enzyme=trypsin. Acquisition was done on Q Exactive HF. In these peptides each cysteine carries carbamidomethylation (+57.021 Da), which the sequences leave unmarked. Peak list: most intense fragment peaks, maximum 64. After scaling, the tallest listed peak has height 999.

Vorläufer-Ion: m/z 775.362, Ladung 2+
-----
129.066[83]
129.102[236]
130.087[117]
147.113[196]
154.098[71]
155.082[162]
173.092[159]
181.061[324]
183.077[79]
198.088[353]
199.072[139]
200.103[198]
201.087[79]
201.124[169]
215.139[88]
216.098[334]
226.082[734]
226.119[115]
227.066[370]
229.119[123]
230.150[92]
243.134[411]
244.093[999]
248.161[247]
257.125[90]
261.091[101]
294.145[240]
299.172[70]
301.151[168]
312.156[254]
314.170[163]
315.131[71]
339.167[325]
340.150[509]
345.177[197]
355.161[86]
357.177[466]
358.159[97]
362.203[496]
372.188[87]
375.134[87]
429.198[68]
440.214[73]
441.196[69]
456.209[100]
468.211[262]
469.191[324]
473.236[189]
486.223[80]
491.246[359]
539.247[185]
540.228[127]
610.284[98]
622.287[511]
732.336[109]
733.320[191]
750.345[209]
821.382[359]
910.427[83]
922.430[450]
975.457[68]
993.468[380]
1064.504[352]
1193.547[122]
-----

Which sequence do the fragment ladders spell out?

The neutral mass is 1548.709 Da for the 2+ precursor at m/z 775.362.

y ions, from the C-terminus, starting at water plus a proton (19.018):
y1 147.113: +128.095 = K
y2 248.161: +101.048 = T
y3 362.203: +114.042 = N
y4 491.246: +129.043 = E
y5 622.287: +131.041 = M
y6 750.345: +128.058 = Q
y7 821.382: +71.037 = A
y8 922.430: +101.048 = T
y9 993.468: +71.038 = A
y10 1064.504: +71.036 = A
y11 1193.547: +129.043 = E
End of the y ladder to MH+: 356.17 = a stretch that the mass alone does not identify

b ladder from the N-terminus, baseline proton = 1.007:
b2 244.093: +243.086 = a gap consistent with D + Q, or E + N, or G + W
b3 357.177: +113.084 = L/I
b4 486.223: +129.046 = E

Partial sequence: [243.086 Da]LEAATAQMENTK. L = Leu or Ile.

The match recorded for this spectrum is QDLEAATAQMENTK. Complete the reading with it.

243.086 = QD (calculated 243.086)
Its calculated mass is 1548.709 Da, and the precursor gives 1548.709.

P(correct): 99%
Labelled peaks: 244.093 (b2), 226.082 (b2-18), 622.287 (y5), 340.150 (b3-17), 362.203 (y3), 357.177 (b3), 922.430 (y8), 243.134 (internal LE), 993.468 (y9), 227.066 (b2-17), 821.382 (y7), 491.246 (y4), 1064.504 (y10), 216.098 (a2), 339.167 (b3-18), 469.191 (b4-17), 468.211 (b4-18), 248.161 (y2), 129.102 (y1-18), 750.345 (y6), 200.103 (internal AQ), 345.177 (y3-17), 147.113 (y1), 733.320 (y6-17), 473.236 (y4-18), 539.247 (b5-18), 201.124 (internal DL-28), 301.151 (internal TAQ), 314.170 (internal LEA), 155.082 (internal AT-18), 173.092 (internal AT), 540.228 (b5-17), 229.119 (internal DL), 1193.547 (y11), 130.087 (y1-17), 732.336 (y6-18), 261.091 (internal ME), 610.284 (b6-18), 358.159 (internal DLE), 230.150 (y2-18), 215.139 (internal LE-28), 375.134 (internal MEN), 372.188 (internal ATAQ), 910.427 (b9-18), 486.223 (b4), 201.087 (internal EA), 183.077 (internal EA-18), 975.457 (y9-18), 429.198 (internal DLEA)